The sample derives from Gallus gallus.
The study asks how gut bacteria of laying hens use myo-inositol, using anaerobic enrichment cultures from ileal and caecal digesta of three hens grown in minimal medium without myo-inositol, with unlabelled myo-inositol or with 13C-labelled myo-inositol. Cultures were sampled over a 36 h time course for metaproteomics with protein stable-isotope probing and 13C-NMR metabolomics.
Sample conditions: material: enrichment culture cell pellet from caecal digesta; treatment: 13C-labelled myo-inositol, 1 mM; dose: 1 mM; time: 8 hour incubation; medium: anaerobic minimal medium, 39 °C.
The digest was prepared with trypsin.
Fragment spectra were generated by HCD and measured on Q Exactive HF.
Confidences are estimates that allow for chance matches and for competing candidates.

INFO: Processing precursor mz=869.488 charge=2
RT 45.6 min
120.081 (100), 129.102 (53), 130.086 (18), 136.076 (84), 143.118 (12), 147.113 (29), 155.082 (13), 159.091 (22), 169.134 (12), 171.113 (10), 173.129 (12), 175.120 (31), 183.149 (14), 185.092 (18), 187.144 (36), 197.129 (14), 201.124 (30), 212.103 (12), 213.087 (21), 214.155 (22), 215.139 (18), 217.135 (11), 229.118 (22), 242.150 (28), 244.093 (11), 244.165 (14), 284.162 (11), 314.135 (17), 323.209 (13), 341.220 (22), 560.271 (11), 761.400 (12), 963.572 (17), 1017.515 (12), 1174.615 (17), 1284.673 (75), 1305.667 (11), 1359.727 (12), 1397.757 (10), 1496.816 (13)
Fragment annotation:
y1 +R: 175.120
y8: 1017.515
y11 +PGI: 1284.673
y12 +L: 1397.757
y13 +V: 1496.816
b2 +QI: 242.150
b3 +V: 341.220
b9: 963.572
b3-H2O: 323.209
a2: 214.155
Rank 1: QIVLPGILEQVVNC(+57.02)R
Confidence: 90%
Other contenders: none
Modifications: carbamidomethylation on C14
Formula: C76H132N22O22S
Theoretical neutral mass: 1736.9607 Da
Backbone bonds with an ion: 6 of 14
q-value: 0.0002
Residues the ladder does not order: Q1-I2, P5-I7, L8-E9, Q10-C14